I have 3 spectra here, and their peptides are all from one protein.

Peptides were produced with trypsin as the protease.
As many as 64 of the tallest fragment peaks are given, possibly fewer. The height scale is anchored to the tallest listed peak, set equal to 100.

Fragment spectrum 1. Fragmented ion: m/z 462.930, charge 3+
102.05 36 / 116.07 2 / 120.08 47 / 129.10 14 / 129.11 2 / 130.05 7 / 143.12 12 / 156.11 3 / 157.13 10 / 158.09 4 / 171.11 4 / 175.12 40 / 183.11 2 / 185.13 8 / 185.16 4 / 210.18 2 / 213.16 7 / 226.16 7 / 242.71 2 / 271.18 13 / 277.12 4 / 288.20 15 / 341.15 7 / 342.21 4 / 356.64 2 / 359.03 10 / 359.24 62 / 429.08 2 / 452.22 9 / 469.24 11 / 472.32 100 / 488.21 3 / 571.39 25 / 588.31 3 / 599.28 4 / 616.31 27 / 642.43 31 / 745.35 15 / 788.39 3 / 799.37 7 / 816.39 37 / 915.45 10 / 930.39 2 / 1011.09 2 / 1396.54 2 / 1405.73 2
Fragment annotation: {"175.12": "y1", "288.20": "y2", "359.24": "y3", "472.32": "y4", "571.39": "y5", "642.43": "y6", "226.16": "b2", "469.24": "b4", "616.31": "b5", "745.35": "b6", "816.39": "b7", "915.45": "b8", "158.09": "y1-NH3", "271.18": "y2-NH3", "342.21": "y3-NH3", "452.22": "b4-NH3", "599.28": "b5-NH3", "799.37": "b7-NH3", "788.39": "a7", "143.12": "AV-CO internal", "157.13": "LA-CO internal", "171.11": "AV internal", "185.13": "LA internal", "185.16": "VL-CO internal", "213.16": "VL internal", "277.12": "FE internal", "341.15": "PEN internal", "488.21": "PENF internal", "102.05": "imm. E", "120.08": "imm. F", "129.11": "imm. R"}
Leading candidate: KPENFEAVLALR
ID confidence: 99%

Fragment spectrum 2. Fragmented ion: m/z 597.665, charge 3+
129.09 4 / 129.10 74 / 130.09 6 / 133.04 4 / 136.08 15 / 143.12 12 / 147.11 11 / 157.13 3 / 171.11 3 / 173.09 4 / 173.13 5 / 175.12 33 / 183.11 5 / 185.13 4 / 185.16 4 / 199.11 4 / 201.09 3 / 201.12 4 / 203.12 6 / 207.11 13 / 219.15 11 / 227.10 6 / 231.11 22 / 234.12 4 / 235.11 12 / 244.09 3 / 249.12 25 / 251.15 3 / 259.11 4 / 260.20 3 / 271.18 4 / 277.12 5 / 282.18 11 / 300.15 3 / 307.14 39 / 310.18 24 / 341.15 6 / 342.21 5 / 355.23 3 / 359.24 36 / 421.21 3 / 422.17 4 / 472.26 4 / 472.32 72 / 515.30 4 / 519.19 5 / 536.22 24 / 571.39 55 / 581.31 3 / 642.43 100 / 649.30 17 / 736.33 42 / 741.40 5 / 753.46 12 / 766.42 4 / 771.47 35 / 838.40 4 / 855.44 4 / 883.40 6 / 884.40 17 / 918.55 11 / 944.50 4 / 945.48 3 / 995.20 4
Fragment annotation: {"175.12": "y1", "359.24": "y3", "472.32": "y4", "571.39": "y5", "642.43": "y6", "771.47": "y7", "918.55": "y8", "277.12": "b2", "271.18": "y2-NH3", "342.21": "y3-NH3", "753.46": "y7-H2O", "259.11": "b2-H2O", "515.30": "b4-H2O", "741.40": "b6-H2O", "249.12": "a2", "143.12": "AV-CO internal", "157.13": "LA-CO internal", "171.11": "AV internal", "173.09": "EA-CO internal", "185.13": "LA internal", "199.11": "PE-CO internal", "201.09": "EA internal", "227.10": "PE internal", "244.09": "EN internal", "300.15": "EAV internal", "341.15": "PEN internal", "355.23": "AVLA internal"}
Leading candidate: EFKKPENFEAVLALR
ID confidence: 99%

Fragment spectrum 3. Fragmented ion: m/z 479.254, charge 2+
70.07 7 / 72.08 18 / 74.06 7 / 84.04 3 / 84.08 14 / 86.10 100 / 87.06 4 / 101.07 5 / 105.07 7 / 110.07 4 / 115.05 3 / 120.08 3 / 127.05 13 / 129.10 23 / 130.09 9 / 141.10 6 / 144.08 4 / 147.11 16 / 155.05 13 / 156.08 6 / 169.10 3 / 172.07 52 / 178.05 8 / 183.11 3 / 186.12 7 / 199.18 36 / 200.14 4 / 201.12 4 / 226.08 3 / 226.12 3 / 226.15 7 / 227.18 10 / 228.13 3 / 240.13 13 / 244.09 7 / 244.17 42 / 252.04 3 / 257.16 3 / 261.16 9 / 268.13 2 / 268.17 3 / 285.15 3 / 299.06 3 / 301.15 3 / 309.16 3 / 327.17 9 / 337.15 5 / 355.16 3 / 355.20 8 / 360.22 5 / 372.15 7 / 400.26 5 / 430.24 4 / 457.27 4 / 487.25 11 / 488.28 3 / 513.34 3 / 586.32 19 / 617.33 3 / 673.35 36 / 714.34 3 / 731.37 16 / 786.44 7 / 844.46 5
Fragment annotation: {"147.11": "y1", "244.17": "y2", "487.25": "y4", "586.32": "y5", "673.35": "y6", "786.44": "y7", "172.07": "b2", "285.15": "b3", "714.34": "b7", "129.10": "y1-H2O", "130.09": "y1-NH3", "226.15": "y2-H2O", "355.20": "y3-H2O", "155.05": "b2-NH3", "268.13": "b3-NH3", "355.16": "b4-NH3", "144.08": "a2", "257.16": "a3", "183.11": "LS-H2O internal", "200.14": "NL-CO internal", "201.12": "LS internal", "226.08": "NE-H2O internal", "228.13": "NL internal", "244.09": "NE internal", "301.15": "SVN internal", "70.07": "imm. P", "72.08": "imm. V", "84.04": "imm. E-H2O", "84.08": "imm. K-NH3", "86.10": "imm. L/I", "87.06": "imm. N"}
Leading candidate: GNLSVNEPK
ID confidence: 99%

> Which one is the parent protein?
Isoleucine--tRNA ligase (ileS, P56456, Helicobacter pylori).

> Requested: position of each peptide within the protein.
GNLSVNEPK (19-27), EFKKPENFEAVLALR (813-827), KPENFEAVLALR (816-827).

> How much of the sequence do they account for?
24 of the 920 residues, or 3%.